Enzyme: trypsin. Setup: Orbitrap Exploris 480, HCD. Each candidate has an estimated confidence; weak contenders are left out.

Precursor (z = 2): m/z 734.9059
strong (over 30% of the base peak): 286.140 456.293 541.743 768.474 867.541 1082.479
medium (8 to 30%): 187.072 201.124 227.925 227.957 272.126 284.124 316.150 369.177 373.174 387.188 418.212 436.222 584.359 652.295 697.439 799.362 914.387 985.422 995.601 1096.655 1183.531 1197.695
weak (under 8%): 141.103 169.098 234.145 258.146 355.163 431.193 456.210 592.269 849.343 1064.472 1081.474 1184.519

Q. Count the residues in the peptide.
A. A total of 14 residues.

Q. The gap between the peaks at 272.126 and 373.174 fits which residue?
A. The match is threonine (T): gap 101.048, residue mass 101.048.

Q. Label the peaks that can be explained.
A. {"b3": 272.126, "int DVT": 316.150, "b4-H2O": 355.163, "b4": 373.174, "b5-H2O": 456.210, "y4": 456.293, "y5": 584.359, "y6": 697.439, "y7": 768.474, "y8": 867.541, "y9": 995.601, "y10": 1096.655, "y11": 1197.695}

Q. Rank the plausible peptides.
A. GDVTTQVALQPALR [90%]